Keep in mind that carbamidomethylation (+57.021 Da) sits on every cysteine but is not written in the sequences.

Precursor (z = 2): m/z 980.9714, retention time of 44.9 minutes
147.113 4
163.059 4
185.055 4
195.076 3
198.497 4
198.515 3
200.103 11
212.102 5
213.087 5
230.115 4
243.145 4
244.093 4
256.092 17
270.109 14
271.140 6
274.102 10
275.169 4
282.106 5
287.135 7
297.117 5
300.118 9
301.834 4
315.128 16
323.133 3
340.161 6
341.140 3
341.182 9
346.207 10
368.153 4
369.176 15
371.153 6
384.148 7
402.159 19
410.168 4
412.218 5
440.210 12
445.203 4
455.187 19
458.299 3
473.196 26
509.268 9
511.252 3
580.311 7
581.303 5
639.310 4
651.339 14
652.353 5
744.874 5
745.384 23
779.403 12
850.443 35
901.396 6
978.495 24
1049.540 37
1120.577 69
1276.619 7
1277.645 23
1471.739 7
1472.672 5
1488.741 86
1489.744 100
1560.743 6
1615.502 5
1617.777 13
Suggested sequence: DSAAGAPDGVAAQAQAAYAGAK
Confidence in the match: 0.99
Molecular formula: C82H129N25O31 | Precursor error: -0.2 ppm | Backbone bonds with an ion: 14 of 21 | Protein match: HIG1 domain-containing protein (SMACR_07384, A0A8S8ZK36) | Precursor neutral mass: 1959.928 Da | Residues whose order the peaks leave open: D1-A3, A4-G5, P7-V10, G20-A21
Peak labels: 1489.744 [y16 M+1]; 1488.741 [y16]; 1120.577 [y12]; 1049.540 [y11]; 850.443 [y9]; 473.196 [b6]; 978.495 [y10]; 455.187 [b6-H2O]; 402.159 [b5]; 256.092 [b3-H2O]; 369.176 [internal PDGV]; 270.109 [internal PDG]; 651.339 [y7]; 779.403 [y8]; 440.210 [internal PDGVA]; 200.103 [internal AQ]; 346.207 [y4]; 274.102 [b3]; 509.268 [y5]; 580.311 [y6]; 384.148 [b5-H2O]; 1471.739 [y16-NH3]; 287.135 [internal SAAG]; 271.140 [internal AAQ]; 744.874 [y16 2+]; 212.102 [internal SAA-H2O]; 213.087 [internal PD]; 275.169 [y3]; 445.203 [a6]; 230.115 [internal SAA]; 185.055 [b2-H2O]; 147.113 [y1]; 511.252 [internal PDGVAA]

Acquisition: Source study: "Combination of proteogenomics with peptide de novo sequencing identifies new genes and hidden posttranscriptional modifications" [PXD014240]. This sample is of Sordaria macrospora origin. Conditions of this sample: strain: R19027 (wild type); genotype: wild type; genome: PRJNA391581; material: mycelium; time: 7 days; medium: BMM liquid medium; method: trypsin digestion, pH 8. Protease for the digest: trypsin.